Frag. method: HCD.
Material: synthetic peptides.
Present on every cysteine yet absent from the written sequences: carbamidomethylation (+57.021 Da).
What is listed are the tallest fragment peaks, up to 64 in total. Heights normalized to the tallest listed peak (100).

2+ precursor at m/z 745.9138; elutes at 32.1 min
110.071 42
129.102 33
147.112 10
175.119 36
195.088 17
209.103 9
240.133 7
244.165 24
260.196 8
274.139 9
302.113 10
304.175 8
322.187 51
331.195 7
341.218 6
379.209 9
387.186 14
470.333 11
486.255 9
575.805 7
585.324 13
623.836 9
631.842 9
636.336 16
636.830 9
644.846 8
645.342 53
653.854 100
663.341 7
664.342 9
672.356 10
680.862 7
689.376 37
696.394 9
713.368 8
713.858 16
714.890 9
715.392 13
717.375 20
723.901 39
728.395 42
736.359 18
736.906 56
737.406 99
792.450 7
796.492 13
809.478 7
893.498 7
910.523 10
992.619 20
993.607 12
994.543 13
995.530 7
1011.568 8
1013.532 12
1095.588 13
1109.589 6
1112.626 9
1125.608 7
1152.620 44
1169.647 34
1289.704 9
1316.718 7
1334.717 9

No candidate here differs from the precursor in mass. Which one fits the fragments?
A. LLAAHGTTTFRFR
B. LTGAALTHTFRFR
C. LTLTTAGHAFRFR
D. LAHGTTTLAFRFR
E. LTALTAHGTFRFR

Candidate D.

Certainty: confident, 99%
Peak identities: 110.07 [imm. H]; 175.12 [y1]; 195.09 [int. HG]; 209.10 [int. AH]; 304.18 [b3-18]; 322.19 [b3]; 379.21 [b4]; 585.32 [b11(2+)]; 644.85 [y11-18(2+)]; 645.34 [y11-17(2+)]; 653.85 [y11(2+)]; 664.34 [b7-18]; 680.86 [y12-17(2+)]; 689.38 [y12(2+)]; 696.39 [y5]; 736.91 [parent-18(2+)]; 737.41 [parent-17(2+)]; 792.45 [y6-17]; 809.48 [y6]; 893.50 [y7-17]; 910.52 [y7]; 994.54 [y8-17]; 995.53 [b10-18]; 1011.57 [y8]; 1013.53 [b10]; 1095.59 [y9-17]; 1112.63 [y9]; 1152.62 [b11-17]; 1169.65 [b11]; 1316.72 [b12]